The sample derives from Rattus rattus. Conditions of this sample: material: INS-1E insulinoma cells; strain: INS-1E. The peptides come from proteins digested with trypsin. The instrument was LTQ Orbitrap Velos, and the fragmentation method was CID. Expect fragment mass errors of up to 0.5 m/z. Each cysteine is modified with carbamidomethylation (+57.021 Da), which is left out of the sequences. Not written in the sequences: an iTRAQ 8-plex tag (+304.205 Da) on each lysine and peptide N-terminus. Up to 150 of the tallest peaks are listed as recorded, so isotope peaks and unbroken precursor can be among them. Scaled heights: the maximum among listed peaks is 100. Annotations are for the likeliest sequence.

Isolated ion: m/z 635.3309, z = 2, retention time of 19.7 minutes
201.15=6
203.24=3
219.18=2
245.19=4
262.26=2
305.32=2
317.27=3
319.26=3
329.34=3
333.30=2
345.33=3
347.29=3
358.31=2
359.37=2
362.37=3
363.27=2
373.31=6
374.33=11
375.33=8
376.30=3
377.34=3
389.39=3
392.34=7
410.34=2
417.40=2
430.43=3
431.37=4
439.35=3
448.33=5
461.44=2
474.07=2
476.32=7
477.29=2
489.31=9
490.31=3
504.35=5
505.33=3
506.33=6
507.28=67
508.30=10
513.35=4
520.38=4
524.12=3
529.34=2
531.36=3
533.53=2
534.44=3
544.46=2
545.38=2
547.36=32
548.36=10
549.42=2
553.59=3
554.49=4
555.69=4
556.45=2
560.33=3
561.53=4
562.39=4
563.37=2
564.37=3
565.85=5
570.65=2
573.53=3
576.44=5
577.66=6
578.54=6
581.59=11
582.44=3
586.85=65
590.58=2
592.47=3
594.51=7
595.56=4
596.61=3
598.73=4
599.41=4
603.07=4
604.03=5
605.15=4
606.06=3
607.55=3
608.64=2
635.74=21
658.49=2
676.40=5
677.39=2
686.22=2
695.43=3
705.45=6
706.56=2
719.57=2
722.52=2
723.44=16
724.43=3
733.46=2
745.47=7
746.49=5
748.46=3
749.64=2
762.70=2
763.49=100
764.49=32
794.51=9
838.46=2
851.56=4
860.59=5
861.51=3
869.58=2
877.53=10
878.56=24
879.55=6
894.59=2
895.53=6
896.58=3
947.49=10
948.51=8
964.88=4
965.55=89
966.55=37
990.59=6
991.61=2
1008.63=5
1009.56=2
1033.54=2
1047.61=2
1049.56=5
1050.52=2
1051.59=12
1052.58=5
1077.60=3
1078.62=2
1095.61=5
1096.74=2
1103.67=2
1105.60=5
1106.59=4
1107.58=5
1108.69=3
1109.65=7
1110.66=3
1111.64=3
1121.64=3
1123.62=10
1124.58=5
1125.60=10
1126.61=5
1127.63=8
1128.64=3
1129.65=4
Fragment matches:
- 763.49: y7
- 507.28: b2
- 764.49: y7 13C
- 547.36: y5
- 878.56: y8
- 723.44: b4
- 877.53: b6-H2O
- 548.36: y5 13C
- 508.30: b2 13C
- 489.31: b2-H2O
- 794.51: b5
- 375.33: y3
- 392.34: b1
- 745.47: y7-H2O
- 895.53: b6
- 990.59: b7-H2O
- 879.55: y8 13C
- 705.45: b4-H2O
- 1008.63: b7
- 576.44: b3-H2O
- 1095.61: b8
- 1077.60: b8-H2O
- 724.43: b4 13C
- 490.31: b2-H2O 13C
- 376.30: y3 13C
- 896.58: b6 13C
- 262.26: y2
- 358.31: y3-NH3
- 706.56: b4-H2O 13C
- 1096.74: b8 13C
- 1078.62: b8-H2O 13C
- 1009.56: b7 13C
Assignment: SDSEATISR, 99%
Modified residues: only the fixed ones; Formula: C44[13C]7H88N15[15N]O21; Matched intensity: 39%; Backbone bonds with an ion: 7 of 8; From protein: Centrosomal protein 170 (Cep170, A0A0G2K315); Location: 1217-1225; Precursor neutral mass: 1268.647 Da; Stretches of unproven order: S3-E4